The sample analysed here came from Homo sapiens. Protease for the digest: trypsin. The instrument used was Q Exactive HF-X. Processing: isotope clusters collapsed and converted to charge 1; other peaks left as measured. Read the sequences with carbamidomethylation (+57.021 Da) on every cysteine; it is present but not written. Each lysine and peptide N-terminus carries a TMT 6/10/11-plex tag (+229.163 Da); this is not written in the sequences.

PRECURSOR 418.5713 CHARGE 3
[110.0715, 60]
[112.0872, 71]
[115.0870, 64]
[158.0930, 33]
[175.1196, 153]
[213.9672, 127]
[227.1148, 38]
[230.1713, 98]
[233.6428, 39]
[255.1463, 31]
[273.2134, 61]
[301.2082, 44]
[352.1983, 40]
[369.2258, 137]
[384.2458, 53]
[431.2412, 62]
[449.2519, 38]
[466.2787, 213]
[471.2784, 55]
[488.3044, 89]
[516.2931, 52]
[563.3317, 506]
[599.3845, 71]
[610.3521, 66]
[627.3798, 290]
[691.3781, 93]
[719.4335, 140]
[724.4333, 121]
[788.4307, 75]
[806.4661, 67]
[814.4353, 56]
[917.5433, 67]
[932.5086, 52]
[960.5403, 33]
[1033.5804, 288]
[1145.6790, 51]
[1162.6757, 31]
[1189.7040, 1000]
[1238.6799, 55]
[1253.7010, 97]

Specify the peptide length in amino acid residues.
Its length is 9 residues.

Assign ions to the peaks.
175.1196: y1 +R
369.2258: y3 +PP
466.2787: y4 +P
233.6428: y4^2
563.3317: y5 +P
719.4335: y6 +R
806.4661: y7 +S
301.2082: b1 +A
691.3781: b4 +M[+15.9949]SR
788.4307: b5 +P
158.0930: y1-NH3
255.1463: y2-NH3
352.1983: y3-NH3
449.2519: y4-NH3
384.2458: b2-CH4SO
471.2784: b3-CH4SO
627.3798: b4-CH4SO
724.4333: b5-CH4SO
273.2134: a1
1253.7010: precursor
112.0872: immonium R-NH3
230.1713: intact tag

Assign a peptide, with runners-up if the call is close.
{"AM[+15.9949]SRPPPPR": "near certain"}

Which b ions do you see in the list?
b1, b4 and b5.

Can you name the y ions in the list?
y1, y3, y4, y5, y6 and y7.

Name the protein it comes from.
Aflatoxin B1 aldehyde reductase member 2 (AKR7A2, O43488), residues 29 to 37.